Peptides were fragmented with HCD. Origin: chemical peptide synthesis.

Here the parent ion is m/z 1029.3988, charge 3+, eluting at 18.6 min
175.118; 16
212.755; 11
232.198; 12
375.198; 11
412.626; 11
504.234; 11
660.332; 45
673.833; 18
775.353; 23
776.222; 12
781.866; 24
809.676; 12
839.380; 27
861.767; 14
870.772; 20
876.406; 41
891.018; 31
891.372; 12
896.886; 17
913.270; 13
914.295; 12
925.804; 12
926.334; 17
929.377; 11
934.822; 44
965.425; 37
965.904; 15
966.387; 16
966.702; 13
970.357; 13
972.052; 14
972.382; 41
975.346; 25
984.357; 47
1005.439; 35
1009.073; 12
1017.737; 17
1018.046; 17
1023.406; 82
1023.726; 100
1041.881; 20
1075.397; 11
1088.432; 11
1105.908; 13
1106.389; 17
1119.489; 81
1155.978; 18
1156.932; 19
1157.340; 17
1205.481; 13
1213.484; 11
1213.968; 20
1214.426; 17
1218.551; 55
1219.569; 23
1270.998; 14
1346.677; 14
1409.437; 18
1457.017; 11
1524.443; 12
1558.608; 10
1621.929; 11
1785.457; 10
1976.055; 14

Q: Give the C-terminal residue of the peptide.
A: R (arginine).

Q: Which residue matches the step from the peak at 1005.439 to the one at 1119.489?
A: Difference 114.050, in line with asparagine (N) (residue mass 114.043).

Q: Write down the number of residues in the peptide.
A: Peptide length = 27 residues.

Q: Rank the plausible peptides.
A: GDEDEDDHEDHDDSEKVNETDGVEAER - confident

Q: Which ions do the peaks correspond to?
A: 175.12 -> y1 | 375.20 -> y3 | 504.23 -> y4 | 660.33 -> y6 | 673.83 -> y12++ | 775.35 -> y7 | 776.22 -> b7 | 781.87 -> y14++ | 839.38 -> y15++ | 861.77 -> b15-H2O++ | 870.77 -> b15++ | 876.41 -> y8 | 896.89 -> y16++ | 913.27 -> b8 | 925.80 -> b16-H2O++ | 934.82 -> b16++ | 965.43 -> y17++ | 972.05 -> y25+++ | 972.38 -> y25+++ isotope | 975.35 -> b17-H2O++ | 984.36 -> b17++ | 1005.44 -> y9 | 1023.41 -> prec-H2O+++ | 1023.73 -> prec-NH3+++ | 1105.91 -> b19++ | 1119.49 -> y10 | 1155.98 -> y20++ | 1157.34 -> b10 | 1213.48 -> y21++ | 1218.55 -> y11 | 1271.00 -> y22++ | 1346.68 -> y12 | 1409.44 -> b12 | 1524.44 -> b13